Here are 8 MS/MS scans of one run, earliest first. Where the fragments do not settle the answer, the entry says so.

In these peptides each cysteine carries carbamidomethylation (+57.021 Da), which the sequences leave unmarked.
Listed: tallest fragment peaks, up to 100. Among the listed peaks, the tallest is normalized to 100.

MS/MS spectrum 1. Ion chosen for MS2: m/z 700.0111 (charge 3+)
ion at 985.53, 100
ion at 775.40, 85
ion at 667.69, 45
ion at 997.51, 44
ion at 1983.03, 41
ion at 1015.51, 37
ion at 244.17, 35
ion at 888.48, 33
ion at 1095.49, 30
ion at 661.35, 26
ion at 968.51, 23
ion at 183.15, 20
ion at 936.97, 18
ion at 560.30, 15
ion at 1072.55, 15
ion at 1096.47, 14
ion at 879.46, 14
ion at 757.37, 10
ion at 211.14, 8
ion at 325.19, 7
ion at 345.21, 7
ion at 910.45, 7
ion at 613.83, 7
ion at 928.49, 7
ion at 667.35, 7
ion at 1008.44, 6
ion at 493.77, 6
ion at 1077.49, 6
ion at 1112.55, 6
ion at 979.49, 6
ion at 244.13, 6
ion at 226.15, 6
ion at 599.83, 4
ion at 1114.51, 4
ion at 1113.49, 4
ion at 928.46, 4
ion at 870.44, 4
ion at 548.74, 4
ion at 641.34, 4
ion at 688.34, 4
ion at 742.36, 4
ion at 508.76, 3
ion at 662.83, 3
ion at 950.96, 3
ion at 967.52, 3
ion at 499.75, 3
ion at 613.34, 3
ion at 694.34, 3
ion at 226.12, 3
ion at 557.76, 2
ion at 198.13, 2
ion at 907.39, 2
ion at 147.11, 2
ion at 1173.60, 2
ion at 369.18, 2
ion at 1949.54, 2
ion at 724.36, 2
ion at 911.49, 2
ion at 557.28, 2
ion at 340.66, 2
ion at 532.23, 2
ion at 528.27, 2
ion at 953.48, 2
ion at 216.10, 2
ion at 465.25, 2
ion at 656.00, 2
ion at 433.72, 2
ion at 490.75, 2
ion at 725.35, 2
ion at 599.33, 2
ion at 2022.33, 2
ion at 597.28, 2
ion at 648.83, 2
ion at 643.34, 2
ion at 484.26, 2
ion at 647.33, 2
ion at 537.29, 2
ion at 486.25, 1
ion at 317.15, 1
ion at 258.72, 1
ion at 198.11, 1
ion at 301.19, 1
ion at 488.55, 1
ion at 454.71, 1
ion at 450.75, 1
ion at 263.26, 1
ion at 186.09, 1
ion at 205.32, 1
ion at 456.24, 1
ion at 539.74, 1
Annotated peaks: 147.11: y1 | 244.17: y2 | 345.21: y3 | 560.30: y5 | 661.35: y6 | 775.40: y7 | 888.48: y8 | 985.53: y9 | 1072.55: y10 | 1173.60: y11 | 244.13: b2 | 340.66: b5^2 | 369.18: b6^2 | 1113.49: b10 | 226.15: y2-18 | 456.24: y4-17 | 643.34: y6-18 | 967.52: y9-18 | 968.51: y9-17 | 484.26: y9-18^2 | 528.27: y10-17^2 | 226.12: b2-18 | 928.49: b9-98 | 1008.44: b9-18 | 1015.51: b10-98 | 1095.49: b10-18 | 1096.47: b10-17 | 548.74: b10-17^2 | 613.34: b12-98^2 | 667.35: precursor-98^3 | 694.34: precursor-17^3 | 183.15: PL-28 internal | 211.14: PL internal | 216.10: NT internal | 317.15: TSQ internal | 325.19: PLN internal
Proposed sequence: KDS[Phospho]LRGSTTSPLNTSQTPK (60%) / KDSLRGS[Phospho]TTSPLNTSQTPK (15%)
The site of the modification is ambiguous.

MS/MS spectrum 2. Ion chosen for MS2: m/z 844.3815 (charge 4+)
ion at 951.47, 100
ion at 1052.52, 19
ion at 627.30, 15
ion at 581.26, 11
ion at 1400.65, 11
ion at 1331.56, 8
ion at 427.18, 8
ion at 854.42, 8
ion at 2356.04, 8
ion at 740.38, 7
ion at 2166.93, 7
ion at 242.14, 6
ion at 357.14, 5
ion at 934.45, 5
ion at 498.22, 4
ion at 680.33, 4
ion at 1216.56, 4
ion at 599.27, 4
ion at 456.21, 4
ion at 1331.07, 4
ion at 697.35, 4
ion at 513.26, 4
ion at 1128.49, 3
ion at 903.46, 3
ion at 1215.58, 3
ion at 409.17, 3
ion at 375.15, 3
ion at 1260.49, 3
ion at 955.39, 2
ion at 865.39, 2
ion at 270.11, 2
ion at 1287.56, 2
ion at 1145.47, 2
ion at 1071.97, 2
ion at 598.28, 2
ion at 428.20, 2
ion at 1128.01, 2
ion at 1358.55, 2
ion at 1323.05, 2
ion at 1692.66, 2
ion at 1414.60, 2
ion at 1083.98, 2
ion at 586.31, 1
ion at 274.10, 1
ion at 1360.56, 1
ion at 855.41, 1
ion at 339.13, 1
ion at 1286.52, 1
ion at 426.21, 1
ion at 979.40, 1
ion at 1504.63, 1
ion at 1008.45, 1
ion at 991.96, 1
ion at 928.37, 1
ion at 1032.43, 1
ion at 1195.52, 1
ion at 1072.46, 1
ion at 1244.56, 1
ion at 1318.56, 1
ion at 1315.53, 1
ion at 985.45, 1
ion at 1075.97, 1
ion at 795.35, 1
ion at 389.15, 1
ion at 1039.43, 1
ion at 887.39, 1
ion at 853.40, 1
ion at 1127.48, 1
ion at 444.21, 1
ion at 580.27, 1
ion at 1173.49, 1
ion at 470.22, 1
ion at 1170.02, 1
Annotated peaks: 513.26: y4 | 627.30: y5 | 740.38: y6 | 854.42: y7 | 951.47: y8 | 1052.52: y9 | 1215.58: y10 | 1400.65: y12 | 2166.93: y19 | 1083.98: y19^2 | 1127.48: y20^2 | 887.39: y24^3 | 444.21: b4 | 934.45: y8-17 | 427.18: b4-17 | 498.22: b5-17 | 598.28: b6-18 | 599.27: b6-17 | 697.35: b7-18 | 979.40: b19-17^2 | 1071.97: b21-17^2 | 274.10: SDA internal | 375.15: SDAT internal
Proposed sequence: QISDATVSSMTSGQTHNNN[Deamidated]GQYTPNINSNHR (65%) / QISDATVSSMTSGQTHN[Deamidated]NNGQYTPNINSNHR (10%) / QISDATVSSMTSGQTHNN[Deamidated]NGQYTPNINSNHR (10%)
The site of the modification is ambiguous.

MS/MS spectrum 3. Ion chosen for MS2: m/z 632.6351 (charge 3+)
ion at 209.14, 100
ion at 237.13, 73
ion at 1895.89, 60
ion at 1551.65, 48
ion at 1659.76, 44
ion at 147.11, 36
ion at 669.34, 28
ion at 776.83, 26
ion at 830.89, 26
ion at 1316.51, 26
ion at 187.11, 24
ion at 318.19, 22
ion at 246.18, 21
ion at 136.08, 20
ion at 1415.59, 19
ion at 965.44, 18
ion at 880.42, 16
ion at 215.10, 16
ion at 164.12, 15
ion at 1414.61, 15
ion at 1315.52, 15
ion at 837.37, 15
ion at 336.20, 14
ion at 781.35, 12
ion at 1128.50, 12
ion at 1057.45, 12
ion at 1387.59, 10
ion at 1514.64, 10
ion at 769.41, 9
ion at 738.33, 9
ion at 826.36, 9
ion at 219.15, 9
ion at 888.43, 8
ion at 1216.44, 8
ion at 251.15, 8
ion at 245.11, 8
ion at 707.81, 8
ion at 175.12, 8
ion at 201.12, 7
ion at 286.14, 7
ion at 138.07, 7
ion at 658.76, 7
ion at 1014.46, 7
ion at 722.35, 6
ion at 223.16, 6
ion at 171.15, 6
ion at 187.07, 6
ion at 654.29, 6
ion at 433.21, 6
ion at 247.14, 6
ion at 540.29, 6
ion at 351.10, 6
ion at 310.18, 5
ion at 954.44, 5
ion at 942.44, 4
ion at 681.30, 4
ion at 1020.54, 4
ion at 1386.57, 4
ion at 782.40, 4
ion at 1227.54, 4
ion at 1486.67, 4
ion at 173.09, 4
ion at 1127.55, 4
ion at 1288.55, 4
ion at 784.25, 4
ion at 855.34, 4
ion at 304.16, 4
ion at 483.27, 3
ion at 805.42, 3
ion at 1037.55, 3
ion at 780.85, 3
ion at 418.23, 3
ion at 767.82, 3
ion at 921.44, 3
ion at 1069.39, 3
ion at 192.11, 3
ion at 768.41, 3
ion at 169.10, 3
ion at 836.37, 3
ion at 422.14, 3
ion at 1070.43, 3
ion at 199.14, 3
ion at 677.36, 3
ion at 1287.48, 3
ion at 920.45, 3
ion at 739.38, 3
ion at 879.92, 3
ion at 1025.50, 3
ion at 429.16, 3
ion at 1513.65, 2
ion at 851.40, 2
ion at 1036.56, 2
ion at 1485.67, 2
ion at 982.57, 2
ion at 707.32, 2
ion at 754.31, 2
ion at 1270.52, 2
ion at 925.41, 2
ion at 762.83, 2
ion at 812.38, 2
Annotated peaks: 147.11: y1 | 246.18: y2 | 677.36: y6 | 805.42: y7 | 942.44: y8 | 1057.45: y9 | 1128.50: y10 | 707.32: y13^2 | 780.85: y14^2 | 1659.76: y15 | 879.92: y16^2 | 237.13: b2 | 336.20: b3 | 483.27: b4 | 540.29: b5 | 669.34: b6 | 768.41: b7 | 1551.65: b14 | 925.41: y8-17 | 318.19: b3-18 | 1288.55: b12-18 | 767.82: b14-17^2 | 209.14: a2 | 1895.89: precursor | 171.15: VV-28 internal | 187.07: GE internal | 199.14: VV internal | 219.15: VF-28 internal | 247.14: VF internal | 286.14: GEV internal | 304.16: VFG internal | 433.21: VFGE internal
Proposed sequence: HVVFGEVADDQSMNVVK with a sodium ion in place of a proton (+21.982 Da); the site is not settled (90%)

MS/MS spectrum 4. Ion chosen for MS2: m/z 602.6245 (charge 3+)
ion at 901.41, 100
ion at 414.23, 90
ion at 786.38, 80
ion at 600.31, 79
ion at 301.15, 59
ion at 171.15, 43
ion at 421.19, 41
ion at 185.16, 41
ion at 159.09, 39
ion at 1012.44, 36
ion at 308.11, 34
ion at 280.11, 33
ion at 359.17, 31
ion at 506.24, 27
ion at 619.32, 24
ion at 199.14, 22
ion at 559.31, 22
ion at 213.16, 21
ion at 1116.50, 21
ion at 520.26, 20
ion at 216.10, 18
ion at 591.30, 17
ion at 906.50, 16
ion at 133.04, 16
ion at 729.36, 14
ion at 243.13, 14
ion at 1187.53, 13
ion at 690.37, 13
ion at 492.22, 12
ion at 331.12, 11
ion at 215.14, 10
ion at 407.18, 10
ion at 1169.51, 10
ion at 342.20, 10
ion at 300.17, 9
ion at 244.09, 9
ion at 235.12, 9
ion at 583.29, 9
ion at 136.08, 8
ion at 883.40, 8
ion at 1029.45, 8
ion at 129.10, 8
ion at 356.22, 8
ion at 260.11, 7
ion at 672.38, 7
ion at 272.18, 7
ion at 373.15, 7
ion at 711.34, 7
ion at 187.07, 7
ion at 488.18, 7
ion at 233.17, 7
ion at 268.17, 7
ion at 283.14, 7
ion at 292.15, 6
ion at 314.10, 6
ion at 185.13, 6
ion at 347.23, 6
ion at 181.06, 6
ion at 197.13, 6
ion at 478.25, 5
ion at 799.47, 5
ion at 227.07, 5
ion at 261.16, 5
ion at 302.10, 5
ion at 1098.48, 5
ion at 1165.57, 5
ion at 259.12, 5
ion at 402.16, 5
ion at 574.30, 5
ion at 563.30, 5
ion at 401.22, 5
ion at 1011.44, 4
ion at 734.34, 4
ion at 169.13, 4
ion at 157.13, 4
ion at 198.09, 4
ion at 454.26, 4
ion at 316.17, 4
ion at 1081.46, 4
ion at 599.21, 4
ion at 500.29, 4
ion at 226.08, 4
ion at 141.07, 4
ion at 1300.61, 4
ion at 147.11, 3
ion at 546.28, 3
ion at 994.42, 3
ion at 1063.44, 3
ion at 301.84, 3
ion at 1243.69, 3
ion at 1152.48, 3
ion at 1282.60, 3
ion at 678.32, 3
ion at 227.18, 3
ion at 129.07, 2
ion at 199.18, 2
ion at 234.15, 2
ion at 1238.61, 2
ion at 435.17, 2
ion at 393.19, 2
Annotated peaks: 147.11: y1 | 301.15: y3 | 414.23: y4 | 600.31: y5 | 729.36: y6 | 786.38: y7 | 901.41: y8 | 1029.45: y9 | 1116.50: y10 | 1187.53: y11 | 1300.61: y12 | 199.14: b2 | 359.17: b3 | 506.24: b4 | 619.32: b5 | 690.37: b6 | 129.10: y1-18 | 283.14: y3-18 | 583.29: y5-17 | 292.15: y5-17^2 | 711.34: y6-18 | 883.40: y8-18 | 1011.44: y9-18 | 1012.44: y9-17 | 1098.48: y10-18 | 1169.51: y11-18 | 1282.60: y12-18 | 171.15: a2 | 478.25: a4 | 157.13: LA-28 internal | 185.13: LA internal | 187.07: GE internal | 198.09: SQ-18 internal | 216.10: SQ internal | 233.17: FL-28 internal | 244.09: QD internal | 260.11: VC internal | 261.16: FL internal | 272.18: WI-28 internal | 280.11: CF-28 internal | 300.17: WI internal | 302.10: DGE internal | 308.11: CF internal | 331.12: SQD internal | 373.15: GEW internal | 402.16: ASQD internal | 407.18: VCF internal | 421.19: CFL internal | 488.18: DGEW internal | 520.26: VCFL internal | 133.04: C(cam) immonium | 159.09: W immonium
Proposed sequence: VVCFLASQDGEWIN[Ammonia-loss]GK (75%)

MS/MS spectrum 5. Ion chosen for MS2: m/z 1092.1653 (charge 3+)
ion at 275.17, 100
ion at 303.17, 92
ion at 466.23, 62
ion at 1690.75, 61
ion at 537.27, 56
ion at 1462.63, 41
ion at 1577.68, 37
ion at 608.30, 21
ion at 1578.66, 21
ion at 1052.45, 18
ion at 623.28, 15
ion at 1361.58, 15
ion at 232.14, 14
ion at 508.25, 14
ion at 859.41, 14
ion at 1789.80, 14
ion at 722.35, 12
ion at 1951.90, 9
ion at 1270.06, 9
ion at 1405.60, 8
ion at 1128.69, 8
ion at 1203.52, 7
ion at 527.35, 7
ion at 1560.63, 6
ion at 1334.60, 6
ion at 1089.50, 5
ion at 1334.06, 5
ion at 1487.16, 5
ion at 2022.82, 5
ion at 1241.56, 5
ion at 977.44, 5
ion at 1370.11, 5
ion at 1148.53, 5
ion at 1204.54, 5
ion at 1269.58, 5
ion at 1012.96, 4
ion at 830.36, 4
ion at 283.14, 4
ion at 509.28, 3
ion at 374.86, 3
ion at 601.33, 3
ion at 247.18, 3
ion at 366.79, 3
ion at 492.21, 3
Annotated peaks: 232.14: y2 | 508.25: y4 | 623.28: y5 | 722.35: y6 | 859.41: y7 | 1089.50: y9 | 1203.52: y10 | 1462.63: y13 | 1577.68: y14 | 1690.75: y15 | 1789.80: y16 | 1269.58: y24^2 | 303.17: b2 | 466.23: b3 | 537.27: b4 | 608.30: b5 | 1560.63: y14-17 | 275.17: a2
Proposed sequence: [Delta:H(2)C(2)]-YLYAAEGGEGVDAYVIDTGTNTEHVDFEGR (90%)

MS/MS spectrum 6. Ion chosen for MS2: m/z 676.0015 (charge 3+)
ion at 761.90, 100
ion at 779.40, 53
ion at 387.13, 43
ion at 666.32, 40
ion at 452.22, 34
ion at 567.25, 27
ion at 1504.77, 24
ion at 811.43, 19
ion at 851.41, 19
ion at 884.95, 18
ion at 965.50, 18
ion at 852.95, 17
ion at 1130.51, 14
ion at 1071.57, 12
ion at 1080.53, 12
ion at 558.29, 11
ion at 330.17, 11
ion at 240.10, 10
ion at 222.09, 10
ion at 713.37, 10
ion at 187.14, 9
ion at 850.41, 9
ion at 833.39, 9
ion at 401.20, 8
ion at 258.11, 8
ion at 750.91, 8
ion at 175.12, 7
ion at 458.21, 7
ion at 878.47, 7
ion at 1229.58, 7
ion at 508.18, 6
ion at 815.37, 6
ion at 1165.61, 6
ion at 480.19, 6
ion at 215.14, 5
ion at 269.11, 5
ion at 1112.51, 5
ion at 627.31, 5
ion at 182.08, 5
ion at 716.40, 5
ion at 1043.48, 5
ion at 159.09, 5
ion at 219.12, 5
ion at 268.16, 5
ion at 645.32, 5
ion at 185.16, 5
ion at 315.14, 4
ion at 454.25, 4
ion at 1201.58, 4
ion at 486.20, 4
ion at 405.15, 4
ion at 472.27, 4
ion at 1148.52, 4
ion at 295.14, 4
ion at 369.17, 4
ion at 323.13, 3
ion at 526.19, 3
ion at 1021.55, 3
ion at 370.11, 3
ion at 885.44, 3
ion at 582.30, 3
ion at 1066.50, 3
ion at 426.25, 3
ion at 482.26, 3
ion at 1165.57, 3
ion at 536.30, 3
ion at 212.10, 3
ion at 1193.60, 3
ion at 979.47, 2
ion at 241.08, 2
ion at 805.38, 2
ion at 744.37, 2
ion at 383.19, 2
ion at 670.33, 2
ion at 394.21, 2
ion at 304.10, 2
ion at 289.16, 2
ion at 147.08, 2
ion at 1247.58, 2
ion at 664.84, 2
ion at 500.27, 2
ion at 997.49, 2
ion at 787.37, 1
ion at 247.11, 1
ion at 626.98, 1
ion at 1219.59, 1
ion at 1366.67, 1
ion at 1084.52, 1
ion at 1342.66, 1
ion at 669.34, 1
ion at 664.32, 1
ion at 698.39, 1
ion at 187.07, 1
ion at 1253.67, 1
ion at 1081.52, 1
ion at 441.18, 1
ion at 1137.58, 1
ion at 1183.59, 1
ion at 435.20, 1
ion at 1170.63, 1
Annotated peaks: no assignments
Proposed sequence: unknown

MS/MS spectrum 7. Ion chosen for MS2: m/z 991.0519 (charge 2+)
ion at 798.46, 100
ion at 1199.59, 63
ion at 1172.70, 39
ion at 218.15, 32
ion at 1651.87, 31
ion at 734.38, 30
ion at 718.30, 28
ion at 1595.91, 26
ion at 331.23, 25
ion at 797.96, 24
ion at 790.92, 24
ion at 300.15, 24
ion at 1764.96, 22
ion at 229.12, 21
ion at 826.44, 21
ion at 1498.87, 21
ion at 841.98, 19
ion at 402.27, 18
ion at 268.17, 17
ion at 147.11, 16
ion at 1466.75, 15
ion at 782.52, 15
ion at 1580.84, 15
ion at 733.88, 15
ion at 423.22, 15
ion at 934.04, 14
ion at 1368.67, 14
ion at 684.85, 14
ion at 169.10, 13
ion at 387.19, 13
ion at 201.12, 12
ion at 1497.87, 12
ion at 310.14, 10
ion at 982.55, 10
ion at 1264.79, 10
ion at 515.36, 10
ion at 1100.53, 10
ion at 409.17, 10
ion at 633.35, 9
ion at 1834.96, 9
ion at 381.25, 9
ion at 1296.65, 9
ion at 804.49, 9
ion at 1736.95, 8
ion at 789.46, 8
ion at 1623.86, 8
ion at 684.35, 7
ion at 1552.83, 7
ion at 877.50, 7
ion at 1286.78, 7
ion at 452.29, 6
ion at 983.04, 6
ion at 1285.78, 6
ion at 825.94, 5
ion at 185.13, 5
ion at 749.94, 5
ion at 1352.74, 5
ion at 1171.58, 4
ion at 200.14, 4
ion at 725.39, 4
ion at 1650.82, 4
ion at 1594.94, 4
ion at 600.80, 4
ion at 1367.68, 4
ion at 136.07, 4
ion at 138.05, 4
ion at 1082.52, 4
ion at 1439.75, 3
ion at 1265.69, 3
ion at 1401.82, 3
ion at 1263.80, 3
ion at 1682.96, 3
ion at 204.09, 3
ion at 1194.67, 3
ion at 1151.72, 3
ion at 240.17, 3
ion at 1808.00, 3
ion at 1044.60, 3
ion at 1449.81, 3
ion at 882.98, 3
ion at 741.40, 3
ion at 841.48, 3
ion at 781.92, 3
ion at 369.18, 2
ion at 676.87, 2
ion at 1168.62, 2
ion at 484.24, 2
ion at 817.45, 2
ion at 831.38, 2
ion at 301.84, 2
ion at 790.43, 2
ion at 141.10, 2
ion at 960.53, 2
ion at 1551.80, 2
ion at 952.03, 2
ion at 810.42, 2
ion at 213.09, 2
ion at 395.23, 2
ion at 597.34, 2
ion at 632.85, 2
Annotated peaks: 147.11: y1 | 218.15: y2 | 331.23: y3 | 402.27: y4 | 515.36: y5 | 1263.80: y13 | 1497.87: y15 | 797.96: y16^2 | 841.48: y17^2 | 229.12: b2 | 300.15: b3 | 387.19: b4 | 484.24: b5 | 718.30: b7 | 831.38: b8 | 1100.53: b11 | 1199.59: b12 | 1296.65: b13 | 1367.68: b14 | 1466.75: b15 | 200.14: y2-18 | 789.46: y16-17^2 | 369.18: b4-18 | 1082.52: b11-18 | 201.12: a2 | 982.55: precursor-17^2 | 268.17: AVP internal | 381.25: PAVL internal | 452.29: PAVLA internal | 1498.87: y15 M+1
Proposed sequence: DLASPPDLPTAVPAVLALAK with a sodium ion in place of a proton (+21.982 Da); the site is not settled (90%)

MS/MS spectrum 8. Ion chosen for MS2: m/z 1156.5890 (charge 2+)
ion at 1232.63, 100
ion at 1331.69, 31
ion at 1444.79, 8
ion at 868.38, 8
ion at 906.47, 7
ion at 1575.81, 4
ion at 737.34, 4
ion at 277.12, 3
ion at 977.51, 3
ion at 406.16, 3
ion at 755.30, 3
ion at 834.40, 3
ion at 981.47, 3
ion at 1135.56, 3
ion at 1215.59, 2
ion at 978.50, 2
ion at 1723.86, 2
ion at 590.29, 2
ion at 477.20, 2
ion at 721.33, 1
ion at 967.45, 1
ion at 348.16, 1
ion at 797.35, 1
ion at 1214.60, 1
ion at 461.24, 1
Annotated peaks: 906.47: y8 | 977.51: y9 | 1135.56: y11 | 1232.63: y12 | 1331.69: y13 | 1444.79: y14 | 1575.81: y15 | 461.24: b4 | 590.29: b5 | 737.34: b6 | 868.38: b7 | 981.47: b8 | 1214.60: y12-18 | 1215.59: y12-17 | 277.12: FQ[Deamidated] internal | 348.16: AFQ[Deamidated] internal | 406.16: FQ[Deamidated]E internal | 477.20: AFQ[Deamidated]E internal
Proposed sequence: LAFQ[Deamidated]EFMIVPSAAPSFSEALR (85%)

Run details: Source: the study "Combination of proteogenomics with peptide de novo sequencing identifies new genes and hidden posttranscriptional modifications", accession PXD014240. Sample species: Sordaria macrospora. Recorded for this sample: strain: R19027 (wild type); genotype: wild type; genome: PRJNA391581; material: mycelium; time: 7 days; medium: BMM liquid medium; method: trypsin digestion, pH 8. Digestion protease: trypsin.